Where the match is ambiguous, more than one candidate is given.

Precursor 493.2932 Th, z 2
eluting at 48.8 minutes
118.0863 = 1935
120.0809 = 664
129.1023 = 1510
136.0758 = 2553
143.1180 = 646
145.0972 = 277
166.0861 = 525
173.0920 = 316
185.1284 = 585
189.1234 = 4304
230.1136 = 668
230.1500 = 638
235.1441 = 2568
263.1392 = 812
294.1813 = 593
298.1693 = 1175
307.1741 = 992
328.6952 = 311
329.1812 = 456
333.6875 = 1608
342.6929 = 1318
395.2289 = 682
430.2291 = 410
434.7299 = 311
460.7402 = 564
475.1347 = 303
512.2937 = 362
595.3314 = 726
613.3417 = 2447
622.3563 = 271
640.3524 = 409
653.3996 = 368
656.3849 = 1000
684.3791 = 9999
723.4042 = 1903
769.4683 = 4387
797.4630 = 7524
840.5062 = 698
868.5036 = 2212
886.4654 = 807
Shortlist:
* RQLNTAIAV [almost certain, 99%]
Modifications: none
Molecular formula: C42H76N14O13
Calculated monoisotopic mass: 984.5716 Da
Mass error: +0.2 ppm
Backbone bonds with an ion: 5 of 8
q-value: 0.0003
Protein: Huntingtin-interacting protein 1-related protein (HIP1R, O75146)
Residues: 195-203
Stretches of unproven order: R1-N4
Identified fragments:
118.0863 = 1935 y1
120.0809 = 664 ?
129.1023 = 1510 ?
136.0758 = 2553 ?
143.1180 = 646 ?
145.0972 = 277 internal TA-CO
166.0861 = 525 ?
173.0920 = 316 internal TA
185.1284 = 585 internal AI
189.1234 = 4304 y2
230.1136 = 668 ?
230.1500 = 638 ?
235.1441 = 2568 ?
263.1392 = 812 ?
294.1813 = 593 ?
298.1693 = 1175 b5-H2O++
307.1741 = 992 b5++
328.6952 = 311 ?
329.1812 = 456 internal LNT
333.6875 = 1608 b6-H2O++
342.6929 = 1318 b6++
395.2289 = 682 ?
430.2291 = 410 ?
434.7299 = 311 ?
460.7402 = 564 ?
475.1347 = 303 ?
512.2937 = 362 b4
595.3314 = 726 b5-H2O
613.3417 = 2447 b5
622.3563 = 271 ?
640.3524 = 409 ?
653.3996 = 368 ?
656.3849 = 1000 a6
684.3791 = 9999 b6
723.4042 = 1903 ?
769.4683 = 4387 a7
797.4630 = 7524 b7
840.5062 = 698 a8
868.5036 = 2212 b8
886.4654 = 807 ?

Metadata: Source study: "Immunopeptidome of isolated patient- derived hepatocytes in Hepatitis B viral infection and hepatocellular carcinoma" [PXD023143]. The sample material stems from Homo sapiens. Conditions of this sample: extract: HLA-I bound peptides (immunoprecipitation). Digestion protocol: none (no protease). Spectra were acquired by HCD fragmentation; the instrument was Orbitrap Fusion Lumos.